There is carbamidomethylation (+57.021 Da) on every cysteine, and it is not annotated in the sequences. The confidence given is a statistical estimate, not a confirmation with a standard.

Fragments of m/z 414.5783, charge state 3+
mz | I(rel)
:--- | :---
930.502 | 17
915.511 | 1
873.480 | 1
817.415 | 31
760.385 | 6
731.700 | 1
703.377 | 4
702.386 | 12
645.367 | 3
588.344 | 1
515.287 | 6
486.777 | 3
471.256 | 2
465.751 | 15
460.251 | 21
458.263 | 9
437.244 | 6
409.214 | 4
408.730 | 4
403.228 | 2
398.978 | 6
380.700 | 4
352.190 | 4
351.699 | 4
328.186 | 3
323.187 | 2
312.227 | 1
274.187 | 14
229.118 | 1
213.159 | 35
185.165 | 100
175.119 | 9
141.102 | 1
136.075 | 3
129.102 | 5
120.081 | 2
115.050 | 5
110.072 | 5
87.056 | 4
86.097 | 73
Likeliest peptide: VIVLDK(gg)GEVR [99%]
Chemical formula: C54H96N16O17
Bonds covered: 8 of 9
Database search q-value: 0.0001
Source protein: Multidrug resistance-associated protein 1 (Abcc1, O35379)
Measured neutral mass: 1240.713 Da
Residues whose order the peaks leave open: V1-I2
Fragment assignments: 185.165: a2; 86.097: imm(L/I); 213.159: b2; 817.415: y6; 460.251: y4; 930.502: y7; 465.751: y7++; 274.187: y2; 702.386: y5; 175.119: y1; 515.287: y8++; 351.699: y5++; 409.214: y6++; 328.186: internal-VLD; 403.228: y3; 471.256: internal-LDK(gg); 312.227: b3; 229.118: internal-LD

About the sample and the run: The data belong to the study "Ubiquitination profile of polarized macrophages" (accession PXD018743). Origin (species): Mus musculus. Conditions of this sample: material: macrophages; treatment: vehicle (PBS); extract: K-ε-GG ubiquitin remnant peptide enrichment. Protein digestion was performed with trypsin. Fragmentation: HCD; instrument: Q Exactive.